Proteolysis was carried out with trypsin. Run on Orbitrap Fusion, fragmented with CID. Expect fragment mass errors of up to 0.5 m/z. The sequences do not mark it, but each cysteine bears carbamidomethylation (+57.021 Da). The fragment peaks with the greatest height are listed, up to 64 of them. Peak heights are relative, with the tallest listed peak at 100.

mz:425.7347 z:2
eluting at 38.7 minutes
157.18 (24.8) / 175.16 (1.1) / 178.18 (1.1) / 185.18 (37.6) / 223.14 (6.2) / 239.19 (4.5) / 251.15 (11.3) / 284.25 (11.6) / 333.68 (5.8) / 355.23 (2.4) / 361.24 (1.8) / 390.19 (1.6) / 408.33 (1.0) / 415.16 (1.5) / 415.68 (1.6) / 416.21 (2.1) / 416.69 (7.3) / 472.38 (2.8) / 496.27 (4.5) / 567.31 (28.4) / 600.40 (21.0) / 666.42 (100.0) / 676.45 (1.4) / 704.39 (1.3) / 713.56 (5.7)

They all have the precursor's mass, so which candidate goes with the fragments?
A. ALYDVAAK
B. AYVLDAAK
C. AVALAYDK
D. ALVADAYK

D fits best. Matched fragment ions of the b and y series: 5 for A, 2 for B, 4 for C and 9 for D.

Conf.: very strong
Peak labels: a2 157.18, b2 185.18, b3 284.25, y6(2+) 333.68, b4 355.23, parent-H2O(2+) 416.69, y4 496.27, y5 567.31, y6 666.42, b7 704.39